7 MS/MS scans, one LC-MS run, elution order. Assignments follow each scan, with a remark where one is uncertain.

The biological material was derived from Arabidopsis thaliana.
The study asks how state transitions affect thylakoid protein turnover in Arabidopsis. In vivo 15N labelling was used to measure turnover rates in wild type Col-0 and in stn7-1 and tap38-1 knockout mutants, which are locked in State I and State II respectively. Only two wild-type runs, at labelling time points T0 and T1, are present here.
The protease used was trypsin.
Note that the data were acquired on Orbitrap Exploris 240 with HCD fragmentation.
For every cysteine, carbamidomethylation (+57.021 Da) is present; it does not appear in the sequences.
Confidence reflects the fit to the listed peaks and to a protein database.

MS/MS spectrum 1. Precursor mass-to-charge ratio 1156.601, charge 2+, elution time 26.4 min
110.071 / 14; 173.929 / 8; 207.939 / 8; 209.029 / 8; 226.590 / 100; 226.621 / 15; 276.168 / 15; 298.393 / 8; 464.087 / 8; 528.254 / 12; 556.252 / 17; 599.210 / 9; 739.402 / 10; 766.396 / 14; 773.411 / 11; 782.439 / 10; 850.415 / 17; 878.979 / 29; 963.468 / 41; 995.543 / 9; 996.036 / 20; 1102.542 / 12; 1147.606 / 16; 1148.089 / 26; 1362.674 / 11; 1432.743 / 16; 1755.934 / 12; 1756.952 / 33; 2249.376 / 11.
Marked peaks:
* 276.17 = y2+ +TR
* 773.41 = y7+
* 1362.67 = y12+
* 1756.95 = y16+
* 878.98 = y16++
* 996.04 = y18++ +PH
* 556.25 = b5+
* 766.40 = b7+ +PI
* 1147.61 = prec-H2O++
* 1148.09 = prec-NH3++
* 110.07 = Imm-H
Shortlist: {"YASPHPILASHN(+0.98)HILSAPETR": "medium, 70%"}

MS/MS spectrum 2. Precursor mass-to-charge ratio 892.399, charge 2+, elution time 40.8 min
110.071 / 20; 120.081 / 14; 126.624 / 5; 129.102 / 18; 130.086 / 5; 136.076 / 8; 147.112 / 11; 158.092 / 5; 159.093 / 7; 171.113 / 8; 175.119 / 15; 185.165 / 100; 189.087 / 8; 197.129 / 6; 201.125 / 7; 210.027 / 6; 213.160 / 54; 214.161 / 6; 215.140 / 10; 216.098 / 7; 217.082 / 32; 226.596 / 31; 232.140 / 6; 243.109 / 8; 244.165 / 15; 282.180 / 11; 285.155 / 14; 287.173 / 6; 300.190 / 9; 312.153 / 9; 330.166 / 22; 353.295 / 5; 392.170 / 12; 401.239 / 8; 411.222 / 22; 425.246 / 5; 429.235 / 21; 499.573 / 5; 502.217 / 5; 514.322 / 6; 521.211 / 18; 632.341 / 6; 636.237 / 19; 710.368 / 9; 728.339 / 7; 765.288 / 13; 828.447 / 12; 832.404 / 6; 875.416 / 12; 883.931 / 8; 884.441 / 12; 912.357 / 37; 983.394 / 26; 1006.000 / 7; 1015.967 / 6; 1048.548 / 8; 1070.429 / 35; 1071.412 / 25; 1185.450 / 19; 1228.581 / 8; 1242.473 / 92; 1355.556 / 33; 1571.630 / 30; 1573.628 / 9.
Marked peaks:
* 175.12 = y1+ +R
* 232.14 = y2+ +G
* 392.17 = y3+ +C
* 521.21 = y4+ +Q(+0.98)
* 636.24 = y5+ +D
* 765.29 = y6+ +E
* 912.36 = y7+ +F
* 983.39 = y8+ +A
* 1070.43 = y9+ +S
* 1185.45 = y10+ +D
* 1242.47 = y11+ +G
* 1355.56 = y12+ +L
* 1571.63 = y14+ +SE
* 213.16 = b2+ +VI
* 300.19 = b3+ +S
* 429.24 = b4+ +E
* 158.09 = y1-NH3+
* 282.18 = b3-H2O+
* 411.22 = b4-H2O+
* 185.17 = a2+
* 401.24 = a4+
* 171.11 = internal LG
* 189.09 = internal SE-CO
* 201.13 = internal IS
* 217.08 = internal SE
* 330.17 = internal ISE
* 120.08 = Imm-F
Shortlist: {"VISELGDSAFEDQ(+0.98)CGR": "high, 99%"}

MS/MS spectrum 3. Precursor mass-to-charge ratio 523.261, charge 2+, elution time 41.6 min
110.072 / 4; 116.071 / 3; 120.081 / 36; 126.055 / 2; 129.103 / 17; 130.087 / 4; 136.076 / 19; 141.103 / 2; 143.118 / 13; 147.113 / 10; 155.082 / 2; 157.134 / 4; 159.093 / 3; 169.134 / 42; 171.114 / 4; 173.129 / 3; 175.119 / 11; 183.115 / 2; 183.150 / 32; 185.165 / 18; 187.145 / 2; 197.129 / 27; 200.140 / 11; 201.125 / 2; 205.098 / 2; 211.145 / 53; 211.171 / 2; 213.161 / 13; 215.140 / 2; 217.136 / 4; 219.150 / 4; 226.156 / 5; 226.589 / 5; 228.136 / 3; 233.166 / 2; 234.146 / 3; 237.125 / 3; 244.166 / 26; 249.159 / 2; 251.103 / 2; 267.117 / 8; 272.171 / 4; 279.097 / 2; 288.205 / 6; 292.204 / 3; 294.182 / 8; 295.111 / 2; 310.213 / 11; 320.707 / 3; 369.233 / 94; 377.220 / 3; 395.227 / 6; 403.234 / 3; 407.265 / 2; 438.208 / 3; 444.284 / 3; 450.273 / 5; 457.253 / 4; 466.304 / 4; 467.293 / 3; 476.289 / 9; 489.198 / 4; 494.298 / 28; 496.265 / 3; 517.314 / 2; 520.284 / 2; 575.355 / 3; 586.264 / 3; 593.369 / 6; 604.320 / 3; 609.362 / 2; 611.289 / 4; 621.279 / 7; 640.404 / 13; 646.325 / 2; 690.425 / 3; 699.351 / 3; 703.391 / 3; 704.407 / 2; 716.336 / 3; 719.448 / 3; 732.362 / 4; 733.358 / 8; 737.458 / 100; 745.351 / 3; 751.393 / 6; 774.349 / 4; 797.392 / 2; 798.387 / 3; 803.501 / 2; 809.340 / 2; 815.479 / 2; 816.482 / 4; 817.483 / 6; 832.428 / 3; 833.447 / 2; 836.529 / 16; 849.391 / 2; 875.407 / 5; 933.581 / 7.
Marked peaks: -
Shortlist: no confident match

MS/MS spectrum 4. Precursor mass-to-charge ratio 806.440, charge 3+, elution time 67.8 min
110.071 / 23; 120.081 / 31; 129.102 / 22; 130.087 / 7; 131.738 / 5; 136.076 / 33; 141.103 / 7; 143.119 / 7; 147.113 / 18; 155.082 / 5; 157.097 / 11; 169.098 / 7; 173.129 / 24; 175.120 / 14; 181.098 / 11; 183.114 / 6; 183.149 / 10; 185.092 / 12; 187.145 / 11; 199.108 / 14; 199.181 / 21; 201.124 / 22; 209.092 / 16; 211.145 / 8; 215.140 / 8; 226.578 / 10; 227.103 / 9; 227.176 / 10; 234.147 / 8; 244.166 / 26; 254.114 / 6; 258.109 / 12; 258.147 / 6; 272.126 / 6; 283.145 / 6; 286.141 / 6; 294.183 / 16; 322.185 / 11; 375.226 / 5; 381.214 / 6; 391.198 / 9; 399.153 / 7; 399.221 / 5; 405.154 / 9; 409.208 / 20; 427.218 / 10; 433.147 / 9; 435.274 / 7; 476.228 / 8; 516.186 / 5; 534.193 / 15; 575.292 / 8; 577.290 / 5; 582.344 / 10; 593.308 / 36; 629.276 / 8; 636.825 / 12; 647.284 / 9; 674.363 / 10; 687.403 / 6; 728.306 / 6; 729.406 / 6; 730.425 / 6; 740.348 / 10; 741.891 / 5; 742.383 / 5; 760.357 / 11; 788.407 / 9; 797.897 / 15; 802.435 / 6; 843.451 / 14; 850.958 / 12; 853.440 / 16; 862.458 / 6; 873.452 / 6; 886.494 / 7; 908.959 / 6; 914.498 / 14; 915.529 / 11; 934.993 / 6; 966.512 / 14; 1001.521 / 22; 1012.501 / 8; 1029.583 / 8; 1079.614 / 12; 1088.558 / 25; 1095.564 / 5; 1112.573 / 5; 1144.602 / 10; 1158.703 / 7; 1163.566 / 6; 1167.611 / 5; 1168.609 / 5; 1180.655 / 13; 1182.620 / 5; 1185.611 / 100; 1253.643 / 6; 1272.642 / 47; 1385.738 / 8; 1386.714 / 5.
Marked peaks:
* 147.11 = y1+ +K
* 375.23 = y3+ +VE
* 730.43 = y6+ +ELL
* 1029.58 = y9+ +DAL
* 1144.60 = y10+ +D
* 476.23 = b4+
* 575.29 = b5+ +V
* 674.36 = b6+ +V
* 908.96 = b17++
* 129.10 = y1-H2O+
* 130.09 = y1-NH3+
* 258.15 = y2-H2O+
* 110.07 = Imm-H
Shortlist: {"QN(-17.03)LHVVKPSTSVDDALELLVEK": "very low, 30%", "Q(-17.03)NLHVVKPSTSVDDALELLVEK": "very low, 10%"}
Positional isomers that this scan does not fully resolve.

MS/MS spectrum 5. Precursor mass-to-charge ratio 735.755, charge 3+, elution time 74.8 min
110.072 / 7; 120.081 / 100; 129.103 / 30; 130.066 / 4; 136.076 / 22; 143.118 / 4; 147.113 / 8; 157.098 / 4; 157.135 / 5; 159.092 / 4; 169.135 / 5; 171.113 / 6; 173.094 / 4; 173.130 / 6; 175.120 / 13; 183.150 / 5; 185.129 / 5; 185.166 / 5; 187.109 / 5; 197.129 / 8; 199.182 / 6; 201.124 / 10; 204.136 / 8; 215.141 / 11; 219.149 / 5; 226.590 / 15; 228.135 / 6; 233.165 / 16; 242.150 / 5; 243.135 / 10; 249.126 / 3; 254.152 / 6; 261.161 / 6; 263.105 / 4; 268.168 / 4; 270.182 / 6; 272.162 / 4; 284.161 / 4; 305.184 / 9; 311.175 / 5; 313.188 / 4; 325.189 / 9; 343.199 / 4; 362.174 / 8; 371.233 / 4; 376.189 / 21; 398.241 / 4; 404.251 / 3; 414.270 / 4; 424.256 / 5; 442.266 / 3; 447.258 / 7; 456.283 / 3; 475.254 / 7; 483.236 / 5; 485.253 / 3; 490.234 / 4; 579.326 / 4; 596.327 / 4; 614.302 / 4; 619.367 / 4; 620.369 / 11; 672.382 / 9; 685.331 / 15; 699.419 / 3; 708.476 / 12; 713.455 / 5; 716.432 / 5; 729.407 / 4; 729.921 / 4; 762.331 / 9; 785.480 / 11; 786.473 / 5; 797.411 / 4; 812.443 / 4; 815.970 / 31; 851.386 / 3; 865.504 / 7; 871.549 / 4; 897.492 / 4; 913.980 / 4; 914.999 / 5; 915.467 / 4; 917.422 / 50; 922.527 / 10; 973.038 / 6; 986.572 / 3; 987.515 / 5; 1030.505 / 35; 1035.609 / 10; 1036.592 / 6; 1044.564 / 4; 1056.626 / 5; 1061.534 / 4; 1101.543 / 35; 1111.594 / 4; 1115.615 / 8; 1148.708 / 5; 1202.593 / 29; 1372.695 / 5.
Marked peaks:
* 175.12 = y1+ +R
* 672.38 = y7+
* 922.53 = y9+ +HL
* 1035.61 = y10+ +L
* 1148.71 = y11+ +I
* 815.97 = y15++
* 865.50 = y16++ +V
* 261.16 = b2+ +LF
* 376.19 = b3+ +D
* 475.25 = b4+ +V
* 233.17 = a2+
* 228.14 = internal AGV
* 362.17 = internal FDV
* 483.24 = internal PFTH
* 110.07 = Imm-H
* 120.08 = Imm-F
Shortlist: {"LFDVVPFTHILHLAAQAGVR at M+1": "fairly high, 90%"}

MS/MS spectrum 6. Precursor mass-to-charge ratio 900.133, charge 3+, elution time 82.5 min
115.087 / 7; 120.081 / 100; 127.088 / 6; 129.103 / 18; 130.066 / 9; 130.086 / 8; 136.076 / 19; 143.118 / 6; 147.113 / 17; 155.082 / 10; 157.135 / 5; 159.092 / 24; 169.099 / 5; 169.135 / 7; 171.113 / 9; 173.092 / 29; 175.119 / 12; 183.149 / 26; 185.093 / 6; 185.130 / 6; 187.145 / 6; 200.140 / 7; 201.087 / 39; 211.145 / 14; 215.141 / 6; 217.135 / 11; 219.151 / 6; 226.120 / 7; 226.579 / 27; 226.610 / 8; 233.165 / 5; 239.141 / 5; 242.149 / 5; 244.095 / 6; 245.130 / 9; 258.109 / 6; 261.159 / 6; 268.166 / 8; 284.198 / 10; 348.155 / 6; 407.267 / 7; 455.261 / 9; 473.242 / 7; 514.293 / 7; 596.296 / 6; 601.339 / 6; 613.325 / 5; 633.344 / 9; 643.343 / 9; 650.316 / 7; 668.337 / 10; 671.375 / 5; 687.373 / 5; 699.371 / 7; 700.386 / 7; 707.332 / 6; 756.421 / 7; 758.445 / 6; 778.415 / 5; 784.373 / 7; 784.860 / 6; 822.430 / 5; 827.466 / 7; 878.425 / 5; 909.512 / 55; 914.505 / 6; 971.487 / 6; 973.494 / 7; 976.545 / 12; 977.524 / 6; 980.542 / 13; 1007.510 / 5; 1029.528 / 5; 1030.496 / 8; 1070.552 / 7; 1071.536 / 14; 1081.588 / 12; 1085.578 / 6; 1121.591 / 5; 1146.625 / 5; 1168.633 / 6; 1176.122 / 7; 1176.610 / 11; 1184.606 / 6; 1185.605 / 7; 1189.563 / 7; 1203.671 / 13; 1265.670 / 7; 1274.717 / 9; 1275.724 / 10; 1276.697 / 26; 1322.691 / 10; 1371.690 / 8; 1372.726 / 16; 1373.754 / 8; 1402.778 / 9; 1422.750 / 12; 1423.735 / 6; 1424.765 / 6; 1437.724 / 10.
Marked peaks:
* 147.11 = y1+ +K
* 407.27 = y3+ +FL
* 699.37 = y5+ +YE
* 909.51 = y7+ +PI
* 455.26 = y7++
* 980.54 = y8+ +A
* 1081.59 = y9+ +T
* 1168.63 = y10+ +S
* 1265.67 = y11+ +P
* 633.34 = y11++
* 1322.69 = y12+ +G
* 1437.72 = y13+ +N(+0.98)
* 1176.12 = y21++
* 201.09 = b2+ +AE
* 348.16 = b3+ +F
* 129.10 = y1-H2O+
* 130.09 = y1-NH3+
* 1029.53 = b9-H2O+
* 173.09 = a2+
* 473.24 = internal PIFD
* 601.34 = internal PIFDK
* 650.32 = internal PIYEF
* 120.08 = Imm-F
* 136.08 = Imm-Y
Shortlist: {"AEFPIFDKVDVN(+0.98)GPSTAPIYEFLK": "fairly high, 85%", "AEFPIFDKVDVNGPSTAPIYEFLK at M+1": "very low, 10%"}
A deamidated peptide is hard to tell from a heavier isotope of the unmodified one.

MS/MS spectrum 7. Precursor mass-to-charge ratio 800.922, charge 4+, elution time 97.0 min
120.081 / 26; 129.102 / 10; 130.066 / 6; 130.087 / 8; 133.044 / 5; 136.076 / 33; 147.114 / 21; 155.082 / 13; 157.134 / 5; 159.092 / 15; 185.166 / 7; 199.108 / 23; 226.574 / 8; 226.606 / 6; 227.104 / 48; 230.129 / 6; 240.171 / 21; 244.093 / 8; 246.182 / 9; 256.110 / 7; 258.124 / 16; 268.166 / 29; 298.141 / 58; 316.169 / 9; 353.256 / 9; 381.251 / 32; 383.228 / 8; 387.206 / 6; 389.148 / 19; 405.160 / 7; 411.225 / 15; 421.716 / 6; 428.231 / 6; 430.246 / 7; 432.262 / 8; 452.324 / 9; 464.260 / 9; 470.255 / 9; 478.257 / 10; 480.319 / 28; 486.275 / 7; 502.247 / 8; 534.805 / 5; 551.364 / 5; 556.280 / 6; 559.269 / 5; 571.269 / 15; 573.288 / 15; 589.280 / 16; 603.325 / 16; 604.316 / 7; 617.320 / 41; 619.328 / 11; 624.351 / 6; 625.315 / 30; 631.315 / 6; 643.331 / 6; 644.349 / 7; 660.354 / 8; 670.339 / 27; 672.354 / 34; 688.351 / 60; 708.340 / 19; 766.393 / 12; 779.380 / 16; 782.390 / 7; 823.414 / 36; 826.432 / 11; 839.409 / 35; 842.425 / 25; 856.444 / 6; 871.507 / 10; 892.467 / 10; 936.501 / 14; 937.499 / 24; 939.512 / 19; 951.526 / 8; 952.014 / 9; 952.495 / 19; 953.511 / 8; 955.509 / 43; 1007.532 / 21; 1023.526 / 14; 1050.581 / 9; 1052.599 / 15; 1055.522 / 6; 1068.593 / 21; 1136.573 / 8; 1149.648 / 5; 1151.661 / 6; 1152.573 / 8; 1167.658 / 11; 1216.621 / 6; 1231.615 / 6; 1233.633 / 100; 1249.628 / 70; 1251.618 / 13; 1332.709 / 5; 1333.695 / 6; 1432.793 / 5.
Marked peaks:
* 147.11 = y1+ +K
* 603.33 = y10++
* 1432.79 = y12+ +NL
* 478.26 = y12+++
* 871.51 = y15++ +PLV
* 951.53 = y16++ +C
* 244.09 = b2+ +DQ
* 556.28 = b5+ +IQA
* 129.10 = y1-H2O+
* 130.09 = y1-NH3+
* 120.08 = Imm-F
* 133.04 = Imm-C(cam)
Shortlist: {"DQIQAVCEAGLICPLVNLLQNAEFDIKK at M+1": "very low, 30%"}